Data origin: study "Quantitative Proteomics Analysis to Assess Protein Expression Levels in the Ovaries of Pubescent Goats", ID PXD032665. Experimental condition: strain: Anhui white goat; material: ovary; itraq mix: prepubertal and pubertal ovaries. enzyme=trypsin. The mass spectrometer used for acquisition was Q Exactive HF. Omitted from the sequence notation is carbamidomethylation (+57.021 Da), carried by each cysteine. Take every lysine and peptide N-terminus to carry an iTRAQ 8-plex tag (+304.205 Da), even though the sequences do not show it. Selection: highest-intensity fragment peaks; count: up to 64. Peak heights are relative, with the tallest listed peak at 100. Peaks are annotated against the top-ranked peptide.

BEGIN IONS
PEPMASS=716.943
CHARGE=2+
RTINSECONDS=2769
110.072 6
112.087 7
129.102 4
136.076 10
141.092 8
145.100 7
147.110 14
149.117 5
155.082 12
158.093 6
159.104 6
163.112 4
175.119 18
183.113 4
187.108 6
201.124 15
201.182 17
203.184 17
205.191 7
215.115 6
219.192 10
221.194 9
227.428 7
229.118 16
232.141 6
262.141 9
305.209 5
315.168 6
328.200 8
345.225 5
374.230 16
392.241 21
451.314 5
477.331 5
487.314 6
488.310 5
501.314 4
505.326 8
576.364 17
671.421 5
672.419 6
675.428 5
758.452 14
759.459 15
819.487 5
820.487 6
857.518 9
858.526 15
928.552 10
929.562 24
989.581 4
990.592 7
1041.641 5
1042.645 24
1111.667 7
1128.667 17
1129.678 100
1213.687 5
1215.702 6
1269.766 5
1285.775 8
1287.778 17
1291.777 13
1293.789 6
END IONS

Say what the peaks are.
112.09 (imm. R-NH3); 158.09 (y1-NH3); 175.12 (y1); 215.12 (y2-NH3); 232.14 (y2); 315.17 (internal-AVSG); 328.20 (y3-NH3); 345.23 (y3); 392.24 (b1); 477.33 (a2); 487.31 (b2-H2O); 501.31 (y5); 505.33 (b2); 576.36 (b3); 671.42 (y7); 675.43 (b4); 758.45 (y8); 819.49 (b6); 857.52 (y9); 928.55 (y10); 989.58 (b8); 1041.64 (y11)

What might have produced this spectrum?
SLAVSGLGVIGR
Certainty: 99%

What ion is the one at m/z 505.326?
m/z 505.326 is labelled b2, which refers to the first 2 residues (SL), charge 1+.

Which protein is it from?
DNA topoisomerase 2 (TOP2B, A0A452FGT2), residues 477 to 488 (shared; other genes: 10).

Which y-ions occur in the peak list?
y1, y2, y3, y5, y7, y8, y9, y10 and y11.

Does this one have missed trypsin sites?
Missed cleavages: none.